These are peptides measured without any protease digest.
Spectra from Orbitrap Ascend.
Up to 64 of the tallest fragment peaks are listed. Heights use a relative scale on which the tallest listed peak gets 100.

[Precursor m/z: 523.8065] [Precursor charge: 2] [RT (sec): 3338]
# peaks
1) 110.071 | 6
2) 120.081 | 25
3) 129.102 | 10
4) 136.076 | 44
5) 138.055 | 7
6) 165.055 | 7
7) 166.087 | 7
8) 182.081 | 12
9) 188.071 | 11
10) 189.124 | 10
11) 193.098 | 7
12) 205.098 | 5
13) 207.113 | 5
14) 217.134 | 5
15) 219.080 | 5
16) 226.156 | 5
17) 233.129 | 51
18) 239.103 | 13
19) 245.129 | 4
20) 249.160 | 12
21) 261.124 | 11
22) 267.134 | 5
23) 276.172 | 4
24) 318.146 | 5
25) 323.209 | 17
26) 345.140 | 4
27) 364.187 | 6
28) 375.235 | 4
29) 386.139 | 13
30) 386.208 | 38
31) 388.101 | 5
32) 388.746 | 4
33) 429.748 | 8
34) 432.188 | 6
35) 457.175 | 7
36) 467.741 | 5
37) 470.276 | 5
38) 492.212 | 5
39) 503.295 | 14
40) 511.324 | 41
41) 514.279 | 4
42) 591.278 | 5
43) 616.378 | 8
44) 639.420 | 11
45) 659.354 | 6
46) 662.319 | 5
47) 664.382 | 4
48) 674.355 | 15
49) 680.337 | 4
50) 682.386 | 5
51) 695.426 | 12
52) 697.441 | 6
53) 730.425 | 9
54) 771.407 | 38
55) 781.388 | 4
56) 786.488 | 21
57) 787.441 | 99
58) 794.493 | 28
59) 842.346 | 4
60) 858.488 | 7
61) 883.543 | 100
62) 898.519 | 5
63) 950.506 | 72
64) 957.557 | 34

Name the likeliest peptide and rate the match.
YPFKPPKVA
Est. probability: 0.99

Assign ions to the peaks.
{"y8": 883.543, "a2": 233.129, "imm(Y)": 136.076, "y5": 511.324, "b8": 957.557, "imm(F)": 120.081, "y7": 786.488, "internal-KPP": 323.209, "internal-PFKPPK": 695.426, "b2": 261.124, "y6": 639.420, "y2": 189.124, "b7^2": 429.748, "b7": 858.488, "b8-H2O^2": 470.276}
Probably mixed in: PYGNIQSRL [z=2] - b3 318.146, y3 375.235, b4 432.188, y4 503.295, y5 616.378, y6 730.425, y7 787.441, y8 950.506